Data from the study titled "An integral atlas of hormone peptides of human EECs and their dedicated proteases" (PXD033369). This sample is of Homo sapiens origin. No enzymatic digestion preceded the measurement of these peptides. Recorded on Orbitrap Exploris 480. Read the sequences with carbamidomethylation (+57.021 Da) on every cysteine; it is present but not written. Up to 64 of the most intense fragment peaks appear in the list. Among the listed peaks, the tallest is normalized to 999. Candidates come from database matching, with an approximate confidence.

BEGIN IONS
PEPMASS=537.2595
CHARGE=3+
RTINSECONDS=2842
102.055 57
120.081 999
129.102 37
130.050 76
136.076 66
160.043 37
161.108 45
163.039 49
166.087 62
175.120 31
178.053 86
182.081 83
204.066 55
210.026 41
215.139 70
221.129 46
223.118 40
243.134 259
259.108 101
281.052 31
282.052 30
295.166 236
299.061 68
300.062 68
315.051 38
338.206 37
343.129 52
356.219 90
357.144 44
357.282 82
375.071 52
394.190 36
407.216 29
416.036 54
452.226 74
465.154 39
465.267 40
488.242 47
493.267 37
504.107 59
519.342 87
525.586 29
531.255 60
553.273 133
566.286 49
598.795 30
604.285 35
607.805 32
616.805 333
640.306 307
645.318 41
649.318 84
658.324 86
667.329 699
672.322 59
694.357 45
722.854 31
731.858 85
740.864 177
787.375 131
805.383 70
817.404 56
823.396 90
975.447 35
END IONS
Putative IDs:
- [+42.0106]-SFTTRSTFSTNYR | near certain, 99%
Modifications: acetylation on the N-terminus
Formula: C70H104N20O24
Calculated mass: 1608.7532 Da
Precursor error: +2.1 ppm
Intensity explained: 59%
Species: Homo sapiens
Observed mass: 1608.757 Da
Matched peaks: 175.12 (y1 +R) | 452.23 (y3 +NY) | 553.27 (y4 +T) | 640.31 (y5 +S) | 787.38 (y6 +F) | 394.19 (y6++) | 975.45 (y8 +ST) | 566.29 (y9++ +R) | 616.81 (y10++ +T) | 667.33 (y11++ +T) | 740.86 (y12++ +F) | 130.05 (b1 +[+42.0106]-S) | 823.40 (b7) | 607.81 (y10-H2O++) | 658.32 (y11-H2O++) | 731.86 (y12-H2O++) | 259.11 (b2-H2O) | 805.38 (b7-H2O) | 102.06 (a1) | 531.26 (precursor-H2O+++) | 120.08 (immonium F) | 136.08 (immonium Y)